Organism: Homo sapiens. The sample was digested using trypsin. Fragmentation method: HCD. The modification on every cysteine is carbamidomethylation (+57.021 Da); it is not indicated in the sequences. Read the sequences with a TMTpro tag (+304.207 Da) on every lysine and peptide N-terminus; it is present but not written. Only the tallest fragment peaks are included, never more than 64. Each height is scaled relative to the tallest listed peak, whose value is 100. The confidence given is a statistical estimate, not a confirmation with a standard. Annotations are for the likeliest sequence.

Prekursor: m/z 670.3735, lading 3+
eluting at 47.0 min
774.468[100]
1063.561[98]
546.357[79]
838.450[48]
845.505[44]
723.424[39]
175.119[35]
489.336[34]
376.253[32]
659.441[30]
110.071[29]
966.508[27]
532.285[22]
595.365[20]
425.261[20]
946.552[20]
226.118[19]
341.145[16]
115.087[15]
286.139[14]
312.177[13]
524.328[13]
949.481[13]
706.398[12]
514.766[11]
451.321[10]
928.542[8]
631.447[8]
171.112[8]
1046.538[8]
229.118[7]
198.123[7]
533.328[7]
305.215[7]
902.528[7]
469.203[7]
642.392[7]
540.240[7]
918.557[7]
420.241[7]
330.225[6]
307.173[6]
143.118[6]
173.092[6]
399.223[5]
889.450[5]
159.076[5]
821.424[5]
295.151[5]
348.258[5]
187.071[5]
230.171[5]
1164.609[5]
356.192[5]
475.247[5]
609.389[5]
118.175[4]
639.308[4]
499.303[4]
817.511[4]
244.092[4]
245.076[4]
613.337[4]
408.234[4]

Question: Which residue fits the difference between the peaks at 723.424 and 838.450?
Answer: Gap: 115.026 | Match: aspartate (D) | Residue mass: 115.027

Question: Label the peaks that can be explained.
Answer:
175.119,y1
312.177,y2
425.261,y3
524.328,y4
595.365,y5
723.424,y6
838.450,y7
966.508,y8
1063.561,y9
532.285,y9^2
1164.609,y10
376.253,b1
489.336,b2
546.357,b3
659.441,b4
774.468,b5
845.505,b6
946.552,b7
295.151,y2-17
408.234,y3-17
706.398,y6-17
821.424,y7-17
949.481,y8-17
475.247,y8-17^2
1046.538,y9-17
928.542,b7-18
348.258,a1
631.447,a4
817.511,a6
918.557,a7
143.118,LG-28 internal
159.076,DA-28 internal
171.112,LG internal
173.092,AT internal
187.071,DA internal
198.123,PQ-28 internal
226.118,PQ internal
229.118,LD internal
244.092,QD internal
286.139,GLD internal
341.145,PQD internal
399.223,LGLD internal
469.203,PQDQ internal
540.240,PQDQA internal
639.308,PQDQAV internal
110.071,imm. H
305.215,cleaved tag

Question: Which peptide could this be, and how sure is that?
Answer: ALGLDATPQDQAVLHR
Chance of being right: 0.99

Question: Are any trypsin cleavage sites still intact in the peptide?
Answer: No missed sites.

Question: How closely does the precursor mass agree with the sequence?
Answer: Calculation gives m/z 670.3748, hence an error of -2.0 ppm.

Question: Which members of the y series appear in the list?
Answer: y1, y2, y3, y4, y5, y6, y7, y8, y9 and y10.